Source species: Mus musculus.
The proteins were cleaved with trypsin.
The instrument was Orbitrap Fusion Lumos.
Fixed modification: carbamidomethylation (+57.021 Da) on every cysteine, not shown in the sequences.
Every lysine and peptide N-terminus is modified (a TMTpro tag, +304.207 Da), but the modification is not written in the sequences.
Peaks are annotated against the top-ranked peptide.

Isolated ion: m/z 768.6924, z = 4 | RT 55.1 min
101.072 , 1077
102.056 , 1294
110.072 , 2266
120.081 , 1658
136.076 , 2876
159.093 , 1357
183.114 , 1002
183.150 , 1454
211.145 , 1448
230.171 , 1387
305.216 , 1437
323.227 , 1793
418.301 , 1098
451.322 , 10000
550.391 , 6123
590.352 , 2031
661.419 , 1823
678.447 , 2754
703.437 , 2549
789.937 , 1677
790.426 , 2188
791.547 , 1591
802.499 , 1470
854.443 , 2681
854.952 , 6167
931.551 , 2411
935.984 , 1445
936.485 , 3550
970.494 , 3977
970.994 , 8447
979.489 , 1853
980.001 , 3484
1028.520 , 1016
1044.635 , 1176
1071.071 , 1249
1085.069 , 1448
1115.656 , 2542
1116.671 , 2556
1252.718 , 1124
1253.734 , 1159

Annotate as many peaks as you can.
451.32 is y1 +K; 550.39 is y2 +V; 678.45 is y3 +Q; 790.43 is y18+++; 418.30 is b1 +L; 590.35 is b3 +GD; 703.44 is b4 +I; 802.50 is b5 +V; 931.55 is b6 +E; 1044.64 is b7 +I; 1115.66 is b8 +A; 1252.72 is b9 +H; 789.94 is b12++ +PND; 854.44 is b13++ +E; 935.98 is b14++ +Y; 979.49 is b15++ +S; 661.42 is y3-NH3; 970.49 is b15-H2O++; 970.99 is b15-NH3++; 183.15 is internal PL-CO; 211.15 is internal PL; 101.07 is imm. Q; 102.06 is imm. E; 110.07 is imm. H; 136.08 is imm. Y; 305.22 is tag ion

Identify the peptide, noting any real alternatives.
LGDIVEIAHPNDEYSPLLLQVK
Probability: 99%